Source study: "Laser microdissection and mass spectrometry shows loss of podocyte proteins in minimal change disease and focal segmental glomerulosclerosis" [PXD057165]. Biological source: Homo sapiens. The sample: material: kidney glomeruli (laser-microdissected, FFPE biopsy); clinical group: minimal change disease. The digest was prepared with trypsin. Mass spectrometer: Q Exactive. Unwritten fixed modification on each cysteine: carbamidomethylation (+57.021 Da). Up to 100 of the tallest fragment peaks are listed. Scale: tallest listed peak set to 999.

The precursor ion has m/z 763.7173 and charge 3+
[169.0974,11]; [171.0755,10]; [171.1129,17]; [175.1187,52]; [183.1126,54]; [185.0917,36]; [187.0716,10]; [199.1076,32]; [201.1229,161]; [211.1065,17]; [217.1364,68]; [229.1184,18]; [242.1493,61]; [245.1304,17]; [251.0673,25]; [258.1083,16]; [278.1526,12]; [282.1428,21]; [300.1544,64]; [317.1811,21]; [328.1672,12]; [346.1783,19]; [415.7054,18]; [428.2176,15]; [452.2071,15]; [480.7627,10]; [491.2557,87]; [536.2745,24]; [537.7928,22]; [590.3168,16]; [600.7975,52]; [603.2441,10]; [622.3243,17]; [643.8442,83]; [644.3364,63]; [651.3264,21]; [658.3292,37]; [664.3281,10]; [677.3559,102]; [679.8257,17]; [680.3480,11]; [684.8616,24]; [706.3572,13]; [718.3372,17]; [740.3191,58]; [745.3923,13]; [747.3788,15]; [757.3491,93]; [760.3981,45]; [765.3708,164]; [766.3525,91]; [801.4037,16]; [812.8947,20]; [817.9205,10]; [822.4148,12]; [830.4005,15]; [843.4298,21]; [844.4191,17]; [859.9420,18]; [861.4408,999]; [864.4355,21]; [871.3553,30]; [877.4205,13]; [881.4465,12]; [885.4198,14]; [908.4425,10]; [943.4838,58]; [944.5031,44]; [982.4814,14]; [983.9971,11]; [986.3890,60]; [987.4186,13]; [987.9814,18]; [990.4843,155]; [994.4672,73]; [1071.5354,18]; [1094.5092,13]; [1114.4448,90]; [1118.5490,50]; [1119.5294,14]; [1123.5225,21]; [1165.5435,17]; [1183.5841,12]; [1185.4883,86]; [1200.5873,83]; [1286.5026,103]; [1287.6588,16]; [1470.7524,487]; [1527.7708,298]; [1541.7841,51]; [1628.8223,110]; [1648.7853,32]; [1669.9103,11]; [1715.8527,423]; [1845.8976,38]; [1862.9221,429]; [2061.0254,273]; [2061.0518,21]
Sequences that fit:
1) EVPTTLKECIQEPSSVSQTR, probability 99%
Formula: C95H161N27O36S; Precursor error: -0.8 ppm; Matched intensity: 41%; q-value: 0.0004; Measured neutral mass: 2288.130 Da
Ions assigned:
m/z 175.1187: y1 +R
m/z 491.2557: y4 +SQT
m/z 677.3559: y6 +SV
m/z 861.4408: y8 +PS
m/z 990.4843: y9 +E
m/z 1118.5490: y10 +Q
m/z 1648.7853: y14
m/z 881.4465: y15 2+ +L
m/z 1862.9221: y16 +T
m/z 982.4814: y17 2+ +T
m/z 2061.0254: y18 +P
m/z 229.1184: b2 +EV
m/z 843.4298: y8-H2O
m/z 844.4191: y8-NH3
m/z 1845.8976: y16-NH3
m/z 1071.5354: y19-H2O 2+
m/z 211.1065: b2-H2O
m/z 201.1229: a2
m/z 282.1428: int PTT-H2O
m/z 300.1544: int PTT